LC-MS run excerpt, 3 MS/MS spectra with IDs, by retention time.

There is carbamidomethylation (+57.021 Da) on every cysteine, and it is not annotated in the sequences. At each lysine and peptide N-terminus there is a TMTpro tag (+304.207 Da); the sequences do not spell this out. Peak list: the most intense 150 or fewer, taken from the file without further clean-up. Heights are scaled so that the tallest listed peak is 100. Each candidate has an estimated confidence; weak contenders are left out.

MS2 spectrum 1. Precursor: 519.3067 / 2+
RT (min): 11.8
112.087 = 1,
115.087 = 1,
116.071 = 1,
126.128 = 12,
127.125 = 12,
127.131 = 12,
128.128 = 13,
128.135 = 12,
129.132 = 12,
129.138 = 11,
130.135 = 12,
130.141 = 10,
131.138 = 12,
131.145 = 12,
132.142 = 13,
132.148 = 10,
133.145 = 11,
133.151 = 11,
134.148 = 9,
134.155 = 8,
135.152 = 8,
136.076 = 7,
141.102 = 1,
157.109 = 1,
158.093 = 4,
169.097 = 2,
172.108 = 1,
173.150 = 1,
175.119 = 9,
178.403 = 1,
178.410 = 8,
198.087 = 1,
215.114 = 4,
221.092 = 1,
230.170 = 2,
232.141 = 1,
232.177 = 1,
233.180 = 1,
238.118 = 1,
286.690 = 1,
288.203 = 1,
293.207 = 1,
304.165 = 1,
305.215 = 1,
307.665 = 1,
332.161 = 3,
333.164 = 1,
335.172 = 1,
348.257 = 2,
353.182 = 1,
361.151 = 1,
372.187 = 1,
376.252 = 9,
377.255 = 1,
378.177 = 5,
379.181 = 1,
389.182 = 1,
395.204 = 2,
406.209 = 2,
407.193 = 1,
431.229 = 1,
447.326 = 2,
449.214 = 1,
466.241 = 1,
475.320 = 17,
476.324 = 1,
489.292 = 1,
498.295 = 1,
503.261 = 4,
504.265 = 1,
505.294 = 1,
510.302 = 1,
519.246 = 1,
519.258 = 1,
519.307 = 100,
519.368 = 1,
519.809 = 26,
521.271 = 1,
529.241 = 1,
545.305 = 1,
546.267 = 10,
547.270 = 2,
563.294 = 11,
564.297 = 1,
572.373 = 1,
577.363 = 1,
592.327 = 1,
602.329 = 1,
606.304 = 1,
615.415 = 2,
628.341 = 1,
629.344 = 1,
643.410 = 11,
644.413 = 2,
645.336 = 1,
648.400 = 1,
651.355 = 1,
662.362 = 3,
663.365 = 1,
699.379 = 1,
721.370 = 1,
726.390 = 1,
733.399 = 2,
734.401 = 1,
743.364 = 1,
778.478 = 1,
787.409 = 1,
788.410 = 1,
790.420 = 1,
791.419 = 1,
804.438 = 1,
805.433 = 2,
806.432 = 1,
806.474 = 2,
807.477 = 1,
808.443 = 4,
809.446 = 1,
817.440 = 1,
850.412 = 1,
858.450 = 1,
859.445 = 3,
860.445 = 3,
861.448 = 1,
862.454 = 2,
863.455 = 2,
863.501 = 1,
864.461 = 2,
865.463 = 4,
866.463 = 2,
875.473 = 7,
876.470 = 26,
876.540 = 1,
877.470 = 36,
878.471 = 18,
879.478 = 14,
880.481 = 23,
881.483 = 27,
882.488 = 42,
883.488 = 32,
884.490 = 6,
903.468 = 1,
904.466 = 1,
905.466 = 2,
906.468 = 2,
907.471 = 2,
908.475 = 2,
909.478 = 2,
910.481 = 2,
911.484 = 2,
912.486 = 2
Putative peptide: AVPAYGR (99%)
Interpreted peaks: imm(R-NH3) at 112.09; reporter at 126.13; reporter at 127.13; reporter at 127.13; reporter at 128.13; reporter at 128.14; reporter at 129.13; reporter at 129.14; reporter at 130.14; reporter at 130.14; reporter at 131.14; reporter at 131.15; reporter at 132.14; reporter at 132.15; reporter at 133.15; reporter at 133.15; reporter at 134.15; reporter at 134.16; reporter at 135.15; imm(Y) at 136.08; y1-H2O at 157.11; y1-NH3 at 158.09; y1 at 175.12; y2-NH3 at 215.11; y2 at 232.14; intact tag at 305.22; internal PAY at 332.16; internal PAY iso1 at 333.16; a1 at 348.26; b1 at 376.25; b1 iso1 at 377.26; y3-NH3 at 378.18; y3-NH3 iso1 at 379.18; internal PAYG at 389.18; y3 at 395.20; internal VPAY at 431.23; a2 at 447.33; y4-NH3 at 449.21; y4 at 466.24; b2 at 475.32; b2 iso1 at 476.32; parent-H2O++ at 510.30; parent++ at 519.31; parent++ iso1 at 519.81; y5-NH3 at 546.27; y5-NH3 iso1 at 547.27; y5 at 563.29; y5 iso1 at 564.30; b3 at 572.37; a4 at 615.42; b4 at 643.41; b4 iso1 at 644.41; y6-NH3 at 645.34; y6 at 662.36; y6 iso1 at 663.37; a5 at 778.48; b5 at 806.47; b5 iso1 at 807.48; b6 at 863.50

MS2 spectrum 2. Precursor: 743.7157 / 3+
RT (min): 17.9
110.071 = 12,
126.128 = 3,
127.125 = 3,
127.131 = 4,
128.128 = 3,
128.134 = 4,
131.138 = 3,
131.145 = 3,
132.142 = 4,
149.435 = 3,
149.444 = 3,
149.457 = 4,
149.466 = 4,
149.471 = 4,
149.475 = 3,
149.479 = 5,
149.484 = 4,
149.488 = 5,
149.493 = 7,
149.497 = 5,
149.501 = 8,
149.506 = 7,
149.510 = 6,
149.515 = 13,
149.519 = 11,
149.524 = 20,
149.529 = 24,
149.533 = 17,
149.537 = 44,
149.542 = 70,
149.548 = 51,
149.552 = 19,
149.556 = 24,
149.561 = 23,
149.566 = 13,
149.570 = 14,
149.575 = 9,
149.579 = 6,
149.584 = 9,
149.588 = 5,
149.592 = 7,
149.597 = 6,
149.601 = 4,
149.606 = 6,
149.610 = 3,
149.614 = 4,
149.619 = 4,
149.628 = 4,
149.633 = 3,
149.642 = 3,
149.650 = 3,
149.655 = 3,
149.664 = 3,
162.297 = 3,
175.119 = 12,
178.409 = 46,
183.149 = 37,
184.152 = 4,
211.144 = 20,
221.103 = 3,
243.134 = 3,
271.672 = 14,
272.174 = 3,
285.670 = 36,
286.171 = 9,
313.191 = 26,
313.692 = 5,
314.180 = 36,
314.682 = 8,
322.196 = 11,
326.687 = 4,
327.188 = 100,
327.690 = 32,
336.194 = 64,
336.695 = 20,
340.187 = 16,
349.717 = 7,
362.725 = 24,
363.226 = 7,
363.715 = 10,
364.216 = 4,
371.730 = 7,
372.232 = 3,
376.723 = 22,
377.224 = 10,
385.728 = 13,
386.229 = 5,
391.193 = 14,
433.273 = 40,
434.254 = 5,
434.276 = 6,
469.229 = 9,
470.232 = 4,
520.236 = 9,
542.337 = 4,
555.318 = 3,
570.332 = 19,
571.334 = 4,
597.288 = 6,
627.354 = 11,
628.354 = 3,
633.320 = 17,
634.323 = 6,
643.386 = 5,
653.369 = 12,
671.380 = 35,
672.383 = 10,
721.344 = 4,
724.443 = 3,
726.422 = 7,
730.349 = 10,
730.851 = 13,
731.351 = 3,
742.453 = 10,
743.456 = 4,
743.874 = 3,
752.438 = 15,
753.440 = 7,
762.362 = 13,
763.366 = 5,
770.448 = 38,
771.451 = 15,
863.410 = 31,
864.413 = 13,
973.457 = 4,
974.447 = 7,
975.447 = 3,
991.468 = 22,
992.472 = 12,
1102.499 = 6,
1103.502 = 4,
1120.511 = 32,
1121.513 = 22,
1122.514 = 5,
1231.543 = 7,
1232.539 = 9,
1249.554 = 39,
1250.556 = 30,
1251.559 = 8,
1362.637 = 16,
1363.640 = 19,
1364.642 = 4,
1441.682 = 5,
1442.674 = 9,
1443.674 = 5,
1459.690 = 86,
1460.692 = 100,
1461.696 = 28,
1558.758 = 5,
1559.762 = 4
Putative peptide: QHTVPLEEQTELESER (99%)
Interpreted peaks: imm(H) at 110.07; reporter at 126.13; reporter at 127.13; reporter at 127.13; reporter at 128.13; reporter at 128.13; reporter at 131.14; reporter at 131.15; reporter at 132.14; y1 at 175.12; internal PL-CO at 183.15; internal PL-CO iso1 at 184.15; internal PL at 211.14; internal LE at 243.13; b2++ at 285.67; b2++ iso1 at 286.17; b3-H2O++ at 327.19; b3-H2O++ iso1 at 327.69; b3++ at 336.19; b3++ iso1 at 336.70; internal PLE at 340.19; b4-H2O++ at 376.72; b4-H2O++ iso1 at 377.22; b4++ at 385.73; b4++ iso1 at 386.23; y3 at 391.19; b1 at 433.27; b5++ at 434.25; b1 iso1 at 434.28; internal PLEE at 469.23; internal PLEE iso1 at 470.23; y4 at 520.24; a2 at 542.34; b7++ at 555.32; b2 at 570.33; b2 iso1 at 571.33; internal PLEEQ at 597.29; y5 at 633.32; y5 iso1 at 634.32; a3 at 643.39; b3-H2O at 653.37; b3 at 671.38; b3 iso1 at 672.38; y12-H2O++ at 721.34; y12++ at 730.35; y12++ iso1 at 730.85; y12++ iso2 at 731.35; a4 at 742.45; a4 iso1 at 743.46; b4-H2O at 752.44; b4-H2O iso1 at 753.44; y6 at 762.36; y6 iso1 at 763.37; b4 at 770.45; b4 iso1 at 771.45; y7 at 863.41; y7 iso1 at 864.41; y8-H2O at 973.46; y8-NH3 at 974.45; y8-NH3 iso1 at 975.45; y8 at 991.47; y8 iso1 at 992.47; y9-H2O at 1102.50; y9-H2O iso1 at 1103.50; y9 at 1120.51; y9 iso1 at 1121.51; y9 iso2 at 1122.51; y10-H2O at 1231.54; y10-H2O iso1 at 1232.54; y10 at 1249.55; y10 iso1 at 1250.56; y10 iso2 at 1251.56; y11 at 1362.64; y11 iso1 at 1363.64; y11 iso2 at 1364.64; y12-H2O at 1441.68; y12-NH3 at 1442.67; y12-NH3 iso1 at 1443.67; y12 at 1459.69; y12 iso1 at 1460.69; y12 iso2 at 1461.70; y13 at 1558.76; y13 iso1 at 1559.76

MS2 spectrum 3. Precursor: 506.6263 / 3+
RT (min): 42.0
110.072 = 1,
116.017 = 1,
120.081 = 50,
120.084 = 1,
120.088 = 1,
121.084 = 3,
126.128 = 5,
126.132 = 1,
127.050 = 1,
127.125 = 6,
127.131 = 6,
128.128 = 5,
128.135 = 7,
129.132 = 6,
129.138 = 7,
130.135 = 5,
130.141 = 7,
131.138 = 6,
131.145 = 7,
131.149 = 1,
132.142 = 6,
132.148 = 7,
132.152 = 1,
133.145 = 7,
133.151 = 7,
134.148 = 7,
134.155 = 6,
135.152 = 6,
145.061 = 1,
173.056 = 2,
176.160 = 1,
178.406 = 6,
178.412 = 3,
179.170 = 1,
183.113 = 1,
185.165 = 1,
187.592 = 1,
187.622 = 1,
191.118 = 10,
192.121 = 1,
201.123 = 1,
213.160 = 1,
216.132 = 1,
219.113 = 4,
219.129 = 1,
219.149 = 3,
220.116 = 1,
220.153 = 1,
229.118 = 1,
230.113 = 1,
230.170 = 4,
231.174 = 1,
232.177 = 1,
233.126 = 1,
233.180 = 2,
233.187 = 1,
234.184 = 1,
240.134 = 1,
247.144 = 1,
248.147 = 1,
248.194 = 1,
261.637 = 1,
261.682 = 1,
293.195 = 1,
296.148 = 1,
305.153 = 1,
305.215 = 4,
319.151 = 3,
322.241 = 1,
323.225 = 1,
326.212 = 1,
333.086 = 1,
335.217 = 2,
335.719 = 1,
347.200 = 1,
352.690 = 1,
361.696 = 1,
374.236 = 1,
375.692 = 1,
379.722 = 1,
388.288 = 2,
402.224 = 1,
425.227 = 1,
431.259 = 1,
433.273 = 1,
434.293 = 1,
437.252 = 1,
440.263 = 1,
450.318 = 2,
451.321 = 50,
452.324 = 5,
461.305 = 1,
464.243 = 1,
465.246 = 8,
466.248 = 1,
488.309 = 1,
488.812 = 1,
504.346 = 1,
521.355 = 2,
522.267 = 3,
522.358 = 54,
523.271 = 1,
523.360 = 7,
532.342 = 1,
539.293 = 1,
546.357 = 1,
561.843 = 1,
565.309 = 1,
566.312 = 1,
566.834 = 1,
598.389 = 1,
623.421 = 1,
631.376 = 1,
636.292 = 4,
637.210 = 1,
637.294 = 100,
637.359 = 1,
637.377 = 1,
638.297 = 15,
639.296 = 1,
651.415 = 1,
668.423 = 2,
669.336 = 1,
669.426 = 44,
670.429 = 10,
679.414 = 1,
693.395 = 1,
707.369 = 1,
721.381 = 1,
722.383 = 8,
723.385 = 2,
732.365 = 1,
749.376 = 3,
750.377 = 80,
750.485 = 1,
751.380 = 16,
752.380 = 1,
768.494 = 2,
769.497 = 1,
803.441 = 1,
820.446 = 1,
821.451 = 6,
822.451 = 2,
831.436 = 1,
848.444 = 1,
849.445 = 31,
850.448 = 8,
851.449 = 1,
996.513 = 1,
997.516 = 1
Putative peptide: CGDLVFAK (99%)
Interpreted peaks: imm(F) at 120.08; imm(F) iso1 at 121.08; reporter at 126.13; reporter at 126.13; reporter at 127.13; reporter at 127.13; reporter at 128.13; reporter at 128.14; reporter at 129.13; reporter at 129.14; reporter at 130.14; reporter at 130.14; reporter at 131.14; reporter at 131.15; reporter at 131.15; reporter at 132.14; reporter at 132.15; reporter at 132.15; reporter at 133.15; reporter at 133.15; reporter at 134.15; reporter at 134.16; reporter at 135.15; internal GD-CO at 145.06; internal GD at 173.06; internal LV-CO at 185.17; internal FA-CO at 191.12; internal FA-CO iso1 at 192.12; internal DL-CO at 201.12; internal LV at 213.16; internal FA at 219.11; internal VF-CO at 219.15; internal FA iso1 at 220.12; internal VF-CO iso1 at 220.15; internal DL at 229.12; internal VF at 247.14; internal VF iso1 at 248.15; y2++ at 261.68; intact tag at 305.22; y3++ at 335.22; y3++ iso1 at 335.72; y1-NH3 at 434.29; a1 at 437.25; y1 at 451.32; y1 iso1 at 452.32; b1 at 465.25; b1 iso1 at 466.25; y2-H2O at 504.35; b2 at 522.27; y2 at 522.36; b2 iso1 at 523.27; y2 iso1 at 523.36; b3 at 637.29; b3 iso1 at 638.30; b3 iso2 at 639.30; y3-H2O at 651.42; y3 at 669.43; y3 iso1 at 670.43; a4 at 722.38; a4 iso1 at 723.39; b4-H2O at 732.37; b4 at 750.38; y4-H2O at 750.49; b4 iso1 at 751.38; b4 iso2 at 752.38; y4 at 768.49; y4 iso1 at 769.50; a5 at 821.45; a5 iso1 at 822.45; b5-H2O at 831.44; b5 at 849.45; b5 iso1 at 850.45; b5 iso2 at 851.45; b6 at 996.51; b6 iso1 at 997.52

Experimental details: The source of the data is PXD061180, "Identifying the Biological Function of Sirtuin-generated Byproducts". Source organism: Homo sapiens. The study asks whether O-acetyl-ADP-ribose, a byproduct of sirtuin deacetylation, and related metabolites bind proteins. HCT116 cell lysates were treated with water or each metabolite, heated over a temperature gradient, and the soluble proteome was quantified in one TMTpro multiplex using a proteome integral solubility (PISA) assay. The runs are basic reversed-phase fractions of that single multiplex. The sample: strain: HCT116; material: cell lysate; extract: soluble fraction after 48-58 °C heat gradient; multiplexed treatments: water control, O-acetyl-ADP-ribose, ADP-ribose, nicotinamide, NAD, AMP (1 mM each). The enzyme used for digestion was trypsin. For these measurements the instrument was Orbitrap Fusion Lumos and fragmentation was done by HCD.